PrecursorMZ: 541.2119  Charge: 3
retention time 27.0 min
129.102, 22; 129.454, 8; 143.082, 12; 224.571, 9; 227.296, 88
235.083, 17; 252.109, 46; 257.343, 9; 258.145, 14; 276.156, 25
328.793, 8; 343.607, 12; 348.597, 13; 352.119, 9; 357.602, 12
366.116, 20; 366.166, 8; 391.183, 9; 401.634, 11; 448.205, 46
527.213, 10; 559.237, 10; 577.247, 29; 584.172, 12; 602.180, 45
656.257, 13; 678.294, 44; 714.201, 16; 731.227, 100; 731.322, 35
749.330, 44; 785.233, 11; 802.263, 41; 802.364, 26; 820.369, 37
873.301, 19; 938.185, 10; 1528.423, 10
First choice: NHC[+45.9877]SNEAAATEGDEK
Confidence in the match: 0.99
Lower-ranked matches: -
Elemental formula: C61H96N20O28S2
Calculated mass: 1620.6144 Da
Precursor error: -0.3 ppm
Neutral mass: 1620.614 Da
Fragment annotation:
276.156 y2
391.183 y3
448.205 y4
577.247 y5
678.294 y6
749.330 y7
820.369 y8
252.109 b2
602.180 b5
731.227 b6
366.116 b6^2
802.263 b7
401.634 b7^2
873.301 b8
129.102 y1-H2O
258.145 y2-H2O
559.237 y5-H2O
731.322 y7-H2O
366.166 y7-H2O^2
802.364 y8-H2O
235.083 b2-NH3
584.172 b5-H2O
714.201 b6-NH3
357.602 b6-NH3^2
785.233 b7-NH3
143.082 int. AA

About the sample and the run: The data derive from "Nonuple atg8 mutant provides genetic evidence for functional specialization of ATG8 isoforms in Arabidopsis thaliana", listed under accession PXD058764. Organism of origin: Arabidopsis thaliana. Conditions of this sample: strain: Col-0; material: seedlings, 7-day-old; extract: streptavidin pull-down of biotinylated proteins, on-bead trypsin digest. The proteins were cleaved with trypsin. Peptides were fragmented with HCD and the spectra were recorded on Orbitrap Exploris 480.